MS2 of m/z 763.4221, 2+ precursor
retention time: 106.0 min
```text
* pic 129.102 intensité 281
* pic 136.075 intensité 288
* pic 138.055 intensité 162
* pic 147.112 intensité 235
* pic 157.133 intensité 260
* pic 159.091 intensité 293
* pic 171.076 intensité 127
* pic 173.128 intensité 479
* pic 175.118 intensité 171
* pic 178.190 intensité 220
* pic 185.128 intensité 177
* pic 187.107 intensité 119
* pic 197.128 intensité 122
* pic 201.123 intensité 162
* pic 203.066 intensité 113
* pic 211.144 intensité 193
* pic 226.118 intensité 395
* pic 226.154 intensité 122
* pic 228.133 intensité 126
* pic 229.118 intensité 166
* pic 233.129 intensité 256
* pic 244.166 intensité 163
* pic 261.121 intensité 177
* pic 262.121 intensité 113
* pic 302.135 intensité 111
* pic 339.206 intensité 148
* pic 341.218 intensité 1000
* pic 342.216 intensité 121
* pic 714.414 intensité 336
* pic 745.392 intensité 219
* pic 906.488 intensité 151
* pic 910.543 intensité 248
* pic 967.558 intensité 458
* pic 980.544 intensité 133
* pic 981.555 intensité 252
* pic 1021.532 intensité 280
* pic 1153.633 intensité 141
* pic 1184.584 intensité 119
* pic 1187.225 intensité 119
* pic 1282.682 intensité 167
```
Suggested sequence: ALSTWGPVPYLPPK 0.99
Molecular formula: C75H112N16O18; Theoretical neutral mass: 1524.8341 Da; Mass error: -2.9 ppm; Protein match: Bridge-like lipid transfer protein family member 1 (BLTP1, Q2LD37); Protein positions: 4590-4603; Taxon: Homo sapiens; Residues the ladder does not order: A1-L2, S3-T4, P7-V8, P9-L11
Fragment matches:
341.218 → y3
173.128 → internal LS-CO
967.558 → y9
714.414 → y6
159.091 → imm(W)
136.075 → imm(Y)
129.102 → y1-H2O
157.133 → a2
233.129 → internal PY-CO
910.543 → y8
147.112 → y1
211.144 → internal LP
185.128 → b2
261.121 → internal PY
1282.682 → b12
244.166 → y2
201.123 → internal LS
1153.633 → y10
226.154 → y2-H2O
197.128 → internal PV

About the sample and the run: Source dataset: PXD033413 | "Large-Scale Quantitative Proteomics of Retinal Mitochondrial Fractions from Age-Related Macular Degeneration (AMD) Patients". Taxonomy: Homo sapiens. Recorded for this sample: material: retinal pigment epithelium, organelle-enriched fraction; clinical group: no AMD (Minnesota Grading System stage 1). The proteins underwent trypsin digestion. Instrument used: Orbitrap Fusion Lumos.